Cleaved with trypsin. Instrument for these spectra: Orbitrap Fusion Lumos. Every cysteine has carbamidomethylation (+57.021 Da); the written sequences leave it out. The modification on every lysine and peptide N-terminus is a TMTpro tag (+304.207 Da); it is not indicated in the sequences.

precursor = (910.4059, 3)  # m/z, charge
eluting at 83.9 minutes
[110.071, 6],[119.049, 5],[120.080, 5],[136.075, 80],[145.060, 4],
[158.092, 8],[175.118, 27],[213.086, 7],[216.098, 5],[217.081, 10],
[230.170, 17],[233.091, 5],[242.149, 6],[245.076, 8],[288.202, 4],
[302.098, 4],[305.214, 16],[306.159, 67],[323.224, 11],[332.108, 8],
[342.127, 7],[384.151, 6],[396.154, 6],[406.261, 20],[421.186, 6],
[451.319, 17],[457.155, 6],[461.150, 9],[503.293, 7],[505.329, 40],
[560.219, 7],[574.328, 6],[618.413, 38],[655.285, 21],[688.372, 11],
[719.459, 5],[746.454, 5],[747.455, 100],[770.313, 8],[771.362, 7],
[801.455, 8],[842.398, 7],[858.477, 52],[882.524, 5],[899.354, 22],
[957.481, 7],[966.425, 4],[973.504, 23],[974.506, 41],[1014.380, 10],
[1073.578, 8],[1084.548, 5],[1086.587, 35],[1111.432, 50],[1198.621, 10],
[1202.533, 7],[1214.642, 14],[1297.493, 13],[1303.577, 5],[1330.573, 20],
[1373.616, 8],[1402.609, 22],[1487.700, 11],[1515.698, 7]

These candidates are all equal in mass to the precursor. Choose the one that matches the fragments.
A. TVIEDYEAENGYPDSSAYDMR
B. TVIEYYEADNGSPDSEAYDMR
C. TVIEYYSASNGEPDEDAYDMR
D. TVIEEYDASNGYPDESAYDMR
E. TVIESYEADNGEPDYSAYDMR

C, peptide TVIEYYSASNGEPDEDAYDMR.

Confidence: probable, 90%
Peak assignments: [(136.075, "immonium Y"), (158.092, "y1-NH3"), (175.118, "y1"), (213.086, "int. PD"), (217.081, "int. DE-CO"), (245.076, "int. DE"), (305.214, "intact tag"), (306.159, "y2"), (342.127, "int. EPD"), (406.261, "b1"), (421.186, "y3"), (457.155, "int. PDED"), (505.329, "b2"), (618.413, "b3"), (655.285, "y5"), (719.459, "a4"), (747.455, "b4"), (770.313, "y6"), (899.354, "y7"), (1014.380, "y8"), (1073.578, "b6"), (1111.432, "y9"), (1297.493, "y11")]